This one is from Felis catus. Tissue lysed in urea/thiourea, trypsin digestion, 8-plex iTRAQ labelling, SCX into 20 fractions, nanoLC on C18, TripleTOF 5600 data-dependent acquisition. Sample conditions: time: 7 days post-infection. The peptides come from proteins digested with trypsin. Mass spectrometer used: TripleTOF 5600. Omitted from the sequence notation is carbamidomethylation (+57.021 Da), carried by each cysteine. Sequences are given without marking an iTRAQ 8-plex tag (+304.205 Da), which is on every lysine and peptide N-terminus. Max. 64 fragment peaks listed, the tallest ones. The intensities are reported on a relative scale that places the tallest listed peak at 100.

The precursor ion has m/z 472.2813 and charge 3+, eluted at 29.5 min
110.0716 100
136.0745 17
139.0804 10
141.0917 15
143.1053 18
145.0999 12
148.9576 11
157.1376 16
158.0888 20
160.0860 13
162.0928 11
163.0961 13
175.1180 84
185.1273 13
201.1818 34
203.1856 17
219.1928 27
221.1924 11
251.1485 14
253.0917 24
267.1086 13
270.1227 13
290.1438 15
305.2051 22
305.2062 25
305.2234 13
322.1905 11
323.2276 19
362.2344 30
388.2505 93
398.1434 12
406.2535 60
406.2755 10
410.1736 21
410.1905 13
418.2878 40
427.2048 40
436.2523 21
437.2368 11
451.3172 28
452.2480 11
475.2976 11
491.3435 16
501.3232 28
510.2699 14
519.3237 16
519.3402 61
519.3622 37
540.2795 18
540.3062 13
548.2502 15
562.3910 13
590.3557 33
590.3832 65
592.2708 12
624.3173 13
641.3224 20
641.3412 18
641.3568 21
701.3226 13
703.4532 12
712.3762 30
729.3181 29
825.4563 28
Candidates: {"TLALATLHDR": "99%"}
Modifications: only the fixed ones
Monoisotopic mass: 1413.8247 Da
Error: -1.8 ppm
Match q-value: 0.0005
Protein: phosphoribosylformylglycinamidine synthase (PFAS, A0ABI8AJN8)
Position in protein: 139-148
Precursor neutral mass: 1413.822 Da
Explained peaks: 110.0716 H immonium, 158.0888 y1-NH3, 175.1180 y1, 290.1438 y2, 406.2535 b1, 410.1736 y3-NH3, 427.2048 y3, 491.3435 a2, 501.3232 b2-H2O, 519.3402 b2, 540.2795 y4, 562.3910 a3, 590.3832 b3, 624.3173 y5-NH3, 641.3412 y5, 703.4532 b4, 712.3762 y6, 825.4563 y7